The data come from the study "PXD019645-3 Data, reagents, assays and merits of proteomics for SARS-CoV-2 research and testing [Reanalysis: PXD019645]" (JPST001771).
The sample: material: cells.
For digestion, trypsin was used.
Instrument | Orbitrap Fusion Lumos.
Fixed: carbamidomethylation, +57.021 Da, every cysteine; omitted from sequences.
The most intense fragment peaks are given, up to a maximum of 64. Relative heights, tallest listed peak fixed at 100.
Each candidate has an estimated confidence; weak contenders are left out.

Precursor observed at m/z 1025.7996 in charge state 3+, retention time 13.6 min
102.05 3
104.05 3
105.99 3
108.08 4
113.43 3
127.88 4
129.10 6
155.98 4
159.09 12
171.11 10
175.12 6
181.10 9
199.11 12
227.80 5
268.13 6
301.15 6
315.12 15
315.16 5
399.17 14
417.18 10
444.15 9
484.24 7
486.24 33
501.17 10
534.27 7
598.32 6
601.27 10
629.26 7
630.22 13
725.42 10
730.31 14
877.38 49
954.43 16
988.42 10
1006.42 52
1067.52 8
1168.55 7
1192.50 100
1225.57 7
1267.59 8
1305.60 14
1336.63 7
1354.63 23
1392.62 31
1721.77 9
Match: (ac)-SGPCGEKPVLEASPTMSLWEFEDSHSR - firm
Modifications: acetylation on the N-terminus | Formula: C132H199N35O46S2 | Mass error: +0.6 ppm | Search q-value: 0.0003 | Residues the ladder does not order: S1-C4, K7-V9, E11-A12, P14-M16, S24-S26
Annotated peaks:
ion	m/z
a1	102.05
imm. M	104.05
imm. W	159.09
internal PT-CO	171.11
y1	175.12
internal PT-H2O	181.10
internal PT	199.11
internal SPTM	417.18
b4	444.15
y4	486.24
b5	501.17
b10++	534.27
y5	601.27
b6	630.22
y6	730.31
y7	877.38
b9	954.43
y8-H2O	988.42
y8	1006.42
b10	1067.52
y9	1192.50
b12	1267.59
y10	1305.60
b13-H2O	1336.63
b13	1354.63
y11	1392.62
y14	1721.77